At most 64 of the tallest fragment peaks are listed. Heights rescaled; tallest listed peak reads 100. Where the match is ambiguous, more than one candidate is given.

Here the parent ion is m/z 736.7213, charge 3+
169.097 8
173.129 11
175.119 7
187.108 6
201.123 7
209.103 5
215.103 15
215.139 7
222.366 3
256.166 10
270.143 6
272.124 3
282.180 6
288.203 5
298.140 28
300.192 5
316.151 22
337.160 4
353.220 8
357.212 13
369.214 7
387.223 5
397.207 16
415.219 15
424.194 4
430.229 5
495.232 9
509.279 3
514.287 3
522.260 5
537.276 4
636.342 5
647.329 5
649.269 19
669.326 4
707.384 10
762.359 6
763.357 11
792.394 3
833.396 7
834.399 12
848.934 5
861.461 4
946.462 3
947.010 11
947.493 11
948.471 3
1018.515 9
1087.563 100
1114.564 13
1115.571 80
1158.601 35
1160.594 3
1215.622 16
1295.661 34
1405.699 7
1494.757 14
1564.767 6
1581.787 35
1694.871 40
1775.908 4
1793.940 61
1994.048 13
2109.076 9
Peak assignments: 175.119 is y1+, 288.203 is y2+, 861.461 is y7+, 1087.563 is y9+, 1158.601 is y10+, 1295.661 is y11+, 1494.757 is y13+, 1581.787 is y14+, 1694.871 is y15+, 1793.940 is y16+, 947.010 is y17++, 1994.048 is y18+, 2109.076 is y19+, 215.103 is b2+, 316.151 is b3+, 415.219 is b4+, 514.287 is b5+, 1405.699 is y12-H2O+, 1564.767 is y14-NH3+, 298.140 is b3-H2O+, 397.207 is b4-H2O+, 187.108 is a2+, 387.223 is a4+, 169.097 is internal AP, 173.129 is internal TV-CO, 201.123 is internal TV, 209.103 is internal HA, 215.139 is internal IT, 282.180 is internal TVV-H2O, 300.192 is internal TVV, 337.160 is internal AQH, 424.194 is internal SAQH
Peptide call: VDTVVISAQHAPEITTEELR
Match probability: 99%
Modified residues: none; Formula: C95H158N26O34; Share of listed intensity explained: 64%; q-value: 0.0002; Observed mass: 2207.142 Da

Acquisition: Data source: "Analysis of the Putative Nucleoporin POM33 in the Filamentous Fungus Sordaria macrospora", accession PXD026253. The sample was taken from Sordaria macrospora. The study asks which proteins interact with the putative nucleoporin POM33 in Sordaria macrospora, and whether it anchors the STRIPAK complex. TagRFP-T pulldowns from a POM33-TagRFP-T complemented deletion strain were compared with a free TagRFP-T control strain, with three biological replicates in two independent experiments, followed by label-free quantification. Recorded for this sample: material: mycelium; medium: biomalt maize medium (BMM), liquid; time: 3 days growth; extract: anti-TagRFP-T pulldown, in-gel tryptic digest. Proteolysis was carried out with trypsin. Measurements were performed with Q Exactive HF as the instrument. Where isotope peaks gave a fragment's charge, it was converted to its singly charged m/z.